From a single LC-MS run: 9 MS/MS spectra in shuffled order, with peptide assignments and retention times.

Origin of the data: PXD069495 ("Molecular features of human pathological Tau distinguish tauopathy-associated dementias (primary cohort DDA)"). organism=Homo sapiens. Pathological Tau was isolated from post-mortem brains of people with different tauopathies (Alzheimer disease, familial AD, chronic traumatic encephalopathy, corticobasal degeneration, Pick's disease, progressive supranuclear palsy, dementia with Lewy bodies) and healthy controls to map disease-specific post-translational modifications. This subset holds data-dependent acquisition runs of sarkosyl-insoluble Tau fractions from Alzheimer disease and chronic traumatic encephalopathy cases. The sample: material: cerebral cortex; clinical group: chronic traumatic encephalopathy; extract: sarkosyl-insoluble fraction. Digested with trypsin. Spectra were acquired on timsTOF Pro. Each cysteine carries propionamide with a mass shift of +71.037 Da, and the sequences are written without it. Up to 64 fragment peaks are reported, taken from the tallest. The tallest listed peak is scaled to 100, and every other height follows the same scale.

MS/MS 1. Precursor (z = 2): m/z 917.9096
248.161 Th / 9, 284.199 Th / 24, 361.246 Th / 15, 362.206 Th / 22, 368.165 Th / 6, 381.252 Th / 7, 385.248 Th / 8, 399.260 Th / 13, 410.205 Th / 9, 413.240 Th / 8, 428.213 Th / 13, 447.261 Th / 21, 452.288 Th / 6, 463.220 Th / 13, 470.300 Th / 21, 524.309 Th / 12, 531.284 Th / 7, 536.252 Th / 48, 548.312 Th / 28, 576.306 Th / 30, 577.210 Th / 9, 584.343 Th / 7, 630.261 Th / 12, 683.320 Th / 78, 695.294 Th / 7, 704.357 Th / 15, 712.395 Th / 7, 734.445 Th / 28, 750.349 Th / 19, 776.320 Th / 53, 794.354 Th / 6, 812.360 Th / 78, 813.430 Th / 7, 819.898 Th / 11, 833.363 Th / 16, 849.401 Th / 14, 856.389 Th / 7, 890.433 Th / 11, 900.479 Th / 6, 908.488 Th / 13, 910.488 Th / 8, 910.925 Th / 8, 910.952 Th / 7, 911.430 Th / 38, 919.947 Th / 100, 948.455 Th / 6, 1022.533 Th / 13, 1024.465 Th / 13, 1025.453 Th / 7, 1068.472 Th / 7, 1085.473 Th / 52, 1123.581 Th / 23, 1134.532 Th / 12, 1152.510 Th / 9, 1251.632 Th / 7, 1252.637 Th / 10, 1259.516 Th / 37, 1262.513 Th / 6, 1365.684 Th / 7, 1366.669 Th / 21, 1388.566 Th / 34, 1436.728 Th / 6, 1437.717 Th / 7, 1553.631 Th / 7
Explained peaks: 683.320 -> y5; 812.360 -> y6; 776.320 -> y11^2; 1085.473 -> y8; 536.252 -> y4; 911.430 -> y7; 1259.516 -> y9; 1388.566 -> y10; 576.306 -> b5; 548.312 -> a5; 284.199 -> b3; 362.206 -> y3; 447.261 -> b4; 750.349 -> b6; 630.261 -> y9^2; 577.210 -> int. ECCV; 1152.510 -> b9; 794.354 -> y6-18
Best candidate: GLLYECCVEFCQSK - 0.99
Probably co-isolated: AITIANQTNCPLYITK (2+), giving 248.161 -> y2; 361.246 -> y3; 399.260 -> b4; 470.300 -> b5; 524.309 -> y4; 584.343 -> b6; 734.445 -> y6; 908.488 -> y7; 1022.533 -> y8; 1123.581 -> y9; 1365.684 -> y11; 1436.728 -> y12
Eluted at 64.4 min

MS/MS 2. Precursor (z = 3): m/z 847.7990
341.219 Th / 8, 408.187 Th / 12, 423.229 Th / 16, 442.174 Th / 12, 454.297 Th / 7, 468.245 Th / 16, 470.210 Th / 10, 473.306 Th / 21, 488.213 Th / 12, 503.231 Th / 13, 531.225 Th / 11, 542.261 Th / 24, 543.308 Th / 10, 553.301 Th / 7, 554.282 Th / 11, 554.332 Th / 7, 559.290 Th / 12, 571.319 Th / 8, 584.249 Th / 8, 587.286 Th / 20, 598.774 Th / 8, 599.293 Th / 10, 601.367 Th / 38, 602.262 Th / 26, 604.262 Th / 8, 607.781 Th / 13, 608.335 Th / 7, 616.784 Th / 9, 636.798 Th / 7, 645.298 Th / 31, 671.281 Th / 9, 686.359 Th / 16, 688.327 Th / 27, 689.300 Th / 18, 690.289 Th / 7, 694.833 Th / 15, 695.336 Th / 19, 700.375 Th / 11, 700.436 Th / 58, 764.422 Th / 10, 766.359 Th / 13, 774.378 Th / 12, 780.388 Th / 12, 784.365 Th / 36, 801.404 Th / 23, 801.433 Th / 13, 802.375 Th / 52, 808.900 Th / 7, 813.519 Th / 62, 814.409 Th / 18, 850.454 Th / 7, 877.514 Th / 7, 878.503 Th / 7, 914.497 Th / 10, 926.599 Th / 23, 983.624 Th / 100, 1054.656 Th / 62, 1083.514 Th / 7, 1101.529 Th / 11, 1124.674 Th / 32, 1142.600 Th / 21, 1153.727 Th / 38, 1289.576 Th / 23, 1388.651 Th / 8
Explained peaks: 983.624 -> y9; 813.519 -> y7; 1054.656 -> y10; 700.436 -> y6; 802.375 -> b8; 601.367 -> y5; 1153.727 -> y11; 784.365 -> b8-18; 602.262 -> b6; 1289.576 -> b13; 926.599 -> y8; 473.306 -> y4; 587.286 -> int. PTTMGV; 689.300 -> b7; 503.231 -> a5; 488.213 -> int. PTTMG; 442.174 -> b4-18; 774.378 -> a8; 531.225 -> b5; 1101.529 -> b11; 671.281 -> b7-18; 584.249 -> b6-18; 341.219 -> int. LVQ; 1388.651 -> b14; 1083.514 -> b11-18
Best candidate: EGVCAASLPTTMGVVAGILVQNVLK - 0.99
Eluted at 104.0 min

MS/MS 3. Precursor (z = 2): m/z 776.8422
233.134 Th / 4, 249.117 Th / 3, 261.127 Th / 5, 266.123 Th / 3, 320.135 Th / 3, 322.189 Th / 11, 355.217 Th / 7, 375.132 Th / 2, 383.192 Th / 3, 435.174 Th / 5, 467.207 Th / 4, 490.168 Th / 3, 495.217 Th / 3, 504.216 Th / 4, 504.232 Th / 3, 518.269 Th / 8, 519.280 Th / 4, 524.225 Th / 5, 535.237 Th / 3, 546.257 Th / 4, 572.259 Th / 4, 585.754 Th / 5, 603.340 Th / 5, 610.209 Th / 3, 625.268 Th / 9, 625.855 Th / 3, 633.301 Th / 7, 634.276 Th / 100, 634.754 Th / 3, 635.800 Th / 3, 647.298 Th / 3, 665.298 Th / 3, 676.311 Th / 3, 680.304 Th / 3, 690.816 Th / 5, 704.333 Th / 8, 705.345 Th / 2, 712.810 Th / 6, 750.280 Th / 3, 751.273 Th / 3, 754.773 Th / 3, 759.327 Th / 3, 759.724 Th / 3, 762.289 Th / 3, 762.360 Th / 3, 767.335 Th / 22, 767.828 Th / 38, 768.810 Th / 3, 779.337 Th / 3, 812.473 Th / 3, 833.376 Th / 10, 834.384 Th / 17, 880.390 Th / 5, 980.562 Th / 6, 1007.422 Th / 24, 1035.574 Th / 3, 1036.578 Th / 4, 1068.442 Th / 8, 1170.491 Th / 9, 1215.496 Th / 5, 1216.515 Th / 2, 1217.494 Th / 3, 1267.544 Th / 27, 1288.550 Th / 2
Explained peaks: 634.276 -> y10^2; 767.828 -> p-18^2; 1267.544 -> y10; 1007.422 -> y8; 833.376 -> y7; 1170.491 -> y9; 625.268 -> y10-18^2; 518.269 -> y4; 704.333 -> y6; 633.301 -> y5; 585.754 -> y9^2; 690.816 -> y11^2; 504.216 -> y8^2; 546.257 -> b5; 495.217 -> y8-18^2; 383.192 -> b4; 750.280 -> int. PYCEAD; 375.132 -> int. CEA
Best candidate: DGLPYCEADYHAK - 0.99
Eluted at 36.8 min

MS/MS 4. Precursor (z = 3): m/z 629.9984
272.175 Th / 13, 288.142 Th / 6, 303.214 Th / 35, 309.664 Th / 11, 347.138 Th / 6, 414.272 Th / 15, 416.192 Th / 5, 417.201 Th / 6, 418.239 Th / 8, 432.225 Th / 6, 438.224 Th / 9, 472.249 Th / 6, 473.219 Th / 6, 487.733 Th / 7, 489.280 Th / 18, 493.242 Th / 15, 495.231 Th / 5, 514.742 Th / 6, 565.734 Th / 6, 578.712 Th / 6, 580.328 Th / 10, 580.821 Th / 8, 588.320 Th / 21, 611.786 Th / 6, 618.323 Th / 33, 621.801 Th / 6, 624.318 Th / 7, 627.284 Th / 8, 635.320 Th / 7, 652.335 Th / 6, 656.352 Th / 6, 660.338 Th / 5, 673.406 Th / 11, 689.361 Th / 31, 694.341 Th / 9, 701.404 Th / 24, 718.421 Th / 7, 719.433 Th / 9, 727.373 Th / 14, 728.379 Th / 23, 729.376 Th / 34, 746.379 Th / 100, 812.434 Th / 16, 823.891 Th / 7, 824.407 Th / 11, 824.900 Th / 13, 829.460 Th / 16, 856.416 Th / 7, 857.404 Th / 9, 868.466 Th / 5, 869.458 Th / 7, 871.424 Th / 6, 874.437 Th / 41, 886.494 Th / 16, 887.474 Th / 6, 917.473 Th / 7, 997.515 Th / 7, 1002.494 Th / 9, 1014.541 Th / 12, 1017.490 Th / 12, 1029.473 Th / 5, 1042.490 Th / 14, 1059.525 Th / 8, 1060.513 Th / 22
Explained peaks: 746.379 -> y7; 874.437 -> y8; 303.214 -> y2; 618.323 -> y5; 689.361 -> y6; 701.404 -> b6; 728.379 -> y7-18; 588.320 -> b5; 489.280 -> y4; 829.460 -> b7; 812.434 -> b7-17; 886.494 -> b8; 493.242 -> y9-17^2; 414.272 -> b4; 1042.490 -> y10-17; 1014.541 -> b9; 673.406 -> a6; 309.664 -> y5^2; 857.404 -> y8-17; 1002.494 -> y9; 418.239 -> y3; 1059.525 -> y10; 869.458 -> b8-17; 997.515 -> b9-17; 624.318 -> p-17^3; 856.416 -> y8-18; 823.891 -> y15^2; 472.249 -> y4-17; 871.424 -> y16-18^2; 347.138 -> int. TAC; 473.219 -> int. CLQG; 868.466 -> b8-18
Best candidate: KLTACLQGQQGAEADKR - 0.99
Eluted at 18.5 min

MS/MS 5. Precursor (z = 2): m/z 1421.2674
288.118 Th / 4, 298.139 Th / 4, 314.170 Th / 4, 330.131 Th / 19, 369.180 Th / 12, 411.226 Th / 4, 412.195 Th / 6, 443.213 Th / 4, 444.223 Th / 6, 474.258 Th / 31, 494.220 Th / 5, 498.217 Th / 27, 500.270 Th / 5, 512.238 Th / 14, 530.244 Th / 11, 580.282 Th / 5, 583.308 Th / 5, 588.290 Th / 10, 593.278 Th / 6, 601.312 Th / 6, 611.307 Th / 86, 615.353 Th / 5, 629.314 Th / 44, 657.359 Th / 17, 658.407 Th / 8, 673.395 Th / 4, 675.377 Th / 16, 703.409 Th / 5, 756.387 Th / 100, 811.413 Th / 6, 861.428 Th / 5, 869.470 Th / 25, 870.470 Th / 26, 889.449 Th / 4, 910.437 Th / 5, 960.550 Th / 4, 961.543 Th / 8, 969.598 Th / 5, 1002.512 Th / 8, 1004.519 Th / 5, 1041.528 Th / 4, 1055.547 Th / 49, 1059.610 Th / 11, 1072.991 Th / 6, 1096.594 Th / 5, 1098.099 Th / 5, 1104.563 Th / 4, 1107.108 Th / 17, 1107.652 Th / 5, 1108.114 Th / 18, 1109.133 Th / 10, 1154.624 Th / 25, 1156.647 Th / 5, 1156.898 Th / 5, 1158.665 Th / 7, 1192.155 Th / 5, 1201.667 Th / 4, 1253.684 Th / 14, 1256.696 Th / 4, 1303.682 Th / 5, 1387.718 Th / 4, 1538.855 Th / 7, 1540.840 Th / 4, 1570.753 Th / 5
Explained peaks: 756.387 -> y7; 611.307 -> b6-18; 1055.547 -> y9; 629.314 -> b6; 474.258 -> y4; 870.470 -> y8 13C; 1154.624 -> y10; 869.470 -> y8; 330.131 -> b3; 1107.108 -> y20^2; 1253.684 -> y11; 512.238 -> b5-18; 530.244 -> b5; 588.290 -> y5; 1002.512 -> b9; 1538.855 -> y14; 1098.099 -> y20-18^2; 1303.682 -> b12; 1156.647 -> y21^2; 314.170 -> int. AEI; 443.213 -> b4; 1256.696 -> y23^2
Best candidate: EAEISVPYLTSITALVVWLPANPTEK - 0.99
Eluted at 104.0 min

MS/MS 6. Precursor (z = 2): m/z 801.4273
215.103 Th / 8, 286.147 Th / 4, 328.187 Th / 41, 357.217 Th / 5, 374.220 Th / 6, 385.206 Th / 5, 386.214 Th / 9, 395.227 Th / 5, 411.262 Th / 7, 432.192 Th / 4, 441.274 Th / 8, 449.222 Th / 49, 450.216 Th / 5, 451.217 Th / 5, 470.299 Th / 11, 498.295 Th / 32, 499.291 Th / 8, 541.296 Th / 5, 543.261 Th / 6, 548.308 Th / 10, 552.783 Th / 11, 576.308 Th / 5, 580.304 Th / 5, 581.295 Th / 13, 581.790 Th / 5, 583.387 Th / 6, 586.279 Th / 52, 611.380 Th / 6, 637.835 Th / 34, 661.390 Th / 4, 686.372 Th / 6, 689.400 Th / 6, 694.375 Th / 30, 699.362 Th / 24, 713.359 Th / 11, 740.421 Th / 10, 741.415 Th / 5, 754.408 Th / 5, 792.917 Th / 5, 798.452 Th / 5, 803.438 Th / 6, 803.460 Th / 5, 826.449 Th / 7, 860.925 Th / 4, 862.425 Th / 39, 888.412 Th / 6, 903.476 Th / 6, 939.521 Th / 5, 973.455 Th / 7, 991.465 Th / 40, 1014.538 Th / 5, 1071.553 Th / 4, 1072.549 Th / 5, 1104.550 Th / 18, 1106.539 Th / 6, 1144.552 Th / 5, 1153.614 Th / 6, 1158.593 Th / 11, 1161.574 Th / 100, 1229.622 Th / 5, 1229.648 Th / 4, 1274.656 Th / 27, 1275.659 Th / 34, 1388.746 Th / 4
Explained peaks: 1161.574 -> y9; 586.279 -> y4; 449.222 -> y3; 328.187 -> b3; 991.465 -> y7; 862.425 -> y6; 1275.659 -> y10 13C; 637.835 -> y10^2; 498.295 -> b5; 694.375 -> y11^2; 1274.656 -> y10; 699.362 -> y5; 1104.550 -> y8; 581.295 -> y9^2; 470.299 -> a5; 552.783 -> y8^2; 740.421 -> b7; 215.103 -> b2; 441.274 -> b4; 973.455 -> y7-18; 903.476 -> b8; 611.380 -> b6; 1153.614 -> b10; 543.261 -> int. EYLH; 792.917 -> p-17^2; 1144.552 -> y9-17; 432.192 -> y3-17
Best candidate: DVILGLEYLHCQK - 0.99
Eluted at 68.4 min

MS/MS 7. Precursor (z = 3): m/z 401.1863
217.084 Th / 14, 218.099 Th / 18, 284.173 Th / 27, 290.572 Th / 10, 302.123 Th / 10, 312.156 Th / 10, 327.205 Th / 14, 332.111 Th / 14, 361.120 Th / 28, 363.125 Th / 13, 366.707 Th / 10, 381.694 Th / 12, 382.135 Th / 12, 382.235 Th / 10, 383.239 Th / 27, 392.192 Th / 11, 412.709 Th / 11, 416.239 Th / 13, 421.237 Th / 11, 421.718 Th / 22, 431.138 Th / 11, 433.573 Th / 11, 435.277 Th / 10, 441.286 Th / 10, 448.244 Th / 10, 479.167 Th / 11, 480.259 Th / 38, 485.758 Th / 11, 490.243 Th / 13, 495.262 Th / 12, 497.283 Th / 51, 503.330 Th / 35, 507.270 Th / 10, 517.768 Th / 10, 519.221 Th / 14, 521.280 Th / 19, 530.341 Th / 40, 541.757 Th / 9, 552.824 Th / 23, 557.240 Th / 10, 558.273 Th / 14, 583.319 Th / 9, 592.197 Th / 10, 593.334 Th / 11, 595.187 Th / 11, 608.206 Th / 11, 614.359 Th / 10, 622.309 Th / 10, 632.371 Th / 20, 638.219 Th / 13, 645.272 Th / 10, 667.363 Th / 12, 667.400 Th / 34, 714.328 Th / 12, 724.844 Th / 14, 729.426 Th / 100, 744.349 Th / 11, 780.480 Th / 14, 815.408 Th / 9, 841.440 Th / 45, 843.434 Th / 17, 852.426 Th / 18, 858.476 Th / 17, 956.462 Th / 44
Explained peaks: 497.283 -> y4; 841.440 -> y7; 956.462 -> y8; 480.259 -> y4-17; 667.400 -> y6; 361.120 -> b3; 284.173 -> y2; 383.239 -> y3; 218.099 -> a2; 519.221 -> b9-18^2; 327.205 -> int. LNV; 412.709 -> y7-17^2; 593.334 -> y5-17
Best candidate: CADCGLNVHK - 0.99
Probably co-isolated: LTQEPESIRK (3+), giving 503.330 -> y4; 632.371 -> y5; 729.426 -> y6; 858.476 -> y7
Eluted at 13.6 min

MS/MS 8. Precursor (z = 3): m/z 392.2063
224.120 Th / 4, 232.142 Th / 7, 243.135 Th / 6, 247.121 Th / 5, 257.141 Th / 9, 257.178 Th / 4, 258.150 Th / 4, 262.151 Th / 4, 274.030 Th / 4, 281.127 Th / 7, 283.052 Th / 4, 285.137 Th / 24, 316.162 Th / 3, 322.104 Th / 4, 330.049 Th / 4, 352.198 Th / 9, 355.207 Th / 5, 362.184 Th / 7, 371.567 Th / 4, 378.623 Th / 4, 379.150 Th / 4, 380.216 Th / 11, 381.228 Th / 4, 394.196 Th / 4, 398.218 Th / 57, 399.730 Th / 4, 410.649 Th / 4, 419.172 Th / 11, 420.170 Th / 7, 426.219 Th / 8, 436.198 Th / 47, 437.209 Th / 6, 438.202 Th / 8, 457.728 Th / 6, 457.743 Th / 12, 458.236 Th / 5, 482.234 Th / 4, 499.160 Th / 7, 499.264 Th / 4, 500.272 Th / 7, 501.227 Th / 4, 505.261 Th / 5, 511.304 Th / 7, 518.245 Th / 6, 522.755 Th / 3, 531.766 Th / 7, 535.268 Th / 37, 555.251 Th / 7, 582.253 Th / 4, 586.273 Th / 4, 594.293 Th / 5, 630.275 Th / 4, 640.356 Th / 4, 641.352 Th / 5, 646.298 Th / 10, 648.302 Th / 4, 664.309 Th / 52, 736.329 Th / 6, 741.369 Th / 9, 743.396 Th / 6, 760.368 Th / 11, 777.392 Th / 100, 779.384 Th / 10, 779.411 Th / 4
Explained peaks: 777.392 -> y6; 398.218 -> b3; 664.309 -> y5; 436.198 -> y3; 535.268 -> y4; 285.137 -> int. FH; 760.368 -> y6-17; 419.172 -> y3-17; 646.298 -> y5-18; 257.141 -> int. FH-28; 511.304 -> b4; 518.245 -> y4-17; 243.135 -> int. LE; 457.728 -> y7^2; 262.151 -> y2; 640.356 -> b5; 522.755 -> y8-17^2
Best candidate: IFHLEVCSR - 0.99
Eluted at 41.1 min

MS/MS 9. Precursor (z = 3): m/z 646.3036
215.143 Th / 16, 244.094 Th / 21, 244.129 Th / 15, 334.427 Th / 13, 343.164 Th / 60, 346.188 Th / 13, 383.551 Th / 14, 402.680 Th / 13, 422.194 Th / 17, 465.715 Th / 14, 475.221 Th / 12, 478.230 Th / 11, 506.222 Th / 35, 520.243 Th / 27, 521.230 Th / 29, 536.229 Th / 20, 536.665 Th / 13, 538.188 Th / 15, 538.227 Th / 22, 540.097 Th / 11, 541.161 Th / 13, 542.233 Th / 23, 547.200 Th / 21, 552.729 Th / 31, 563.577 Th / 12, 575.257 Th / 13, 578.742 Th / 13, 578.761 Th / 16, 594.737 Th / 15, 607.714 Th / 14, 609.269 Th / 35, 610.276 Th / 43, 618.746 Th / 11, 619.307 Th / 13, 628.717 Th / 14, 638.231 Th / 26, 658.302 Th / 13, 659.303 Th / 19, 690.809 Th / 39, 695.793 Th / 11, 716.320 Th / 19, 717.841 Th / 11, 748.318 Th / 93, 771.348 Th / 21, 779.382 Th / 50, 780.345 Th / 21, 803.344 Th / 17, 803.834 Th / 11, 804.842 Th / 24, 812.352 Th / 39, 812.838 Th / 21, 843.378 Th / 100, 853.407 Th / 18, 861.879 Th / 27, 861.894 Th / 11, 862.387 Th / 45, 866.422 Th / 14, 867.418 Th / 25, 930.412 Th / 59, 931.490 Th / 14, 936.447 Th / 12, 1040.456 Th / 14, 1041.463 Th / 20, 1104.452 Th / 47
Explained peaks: 843.378 -> y7; 748.318 -> y12^2; 343.164 -> int. VQD; 930.412 -> y8; 779.382 -> y7-64; 1104.452 -> y9; 862.387 -> y14^2 13C; 690.809 -> y11^2; 812.352 -> y13^2; 609.269 -> y5; 506.222 -> int. VQDY; 552.729 -> y9^2; 520.243 -> int. QDYI; 861.879 -> y14^2; 538.227 -> y4; 716.320 -> y12-64^2; 422.194 -> y7^2; 803.344 -> y13-18^2; 215.143 -> b2; 465.715 -> y8^2; 1040.456 -> y9-64; 803.834 -> y13-17^2
Best candidate: TIVQDYICSPHAESM[+15.9949]R - 0.99
Eluted at 44.7 min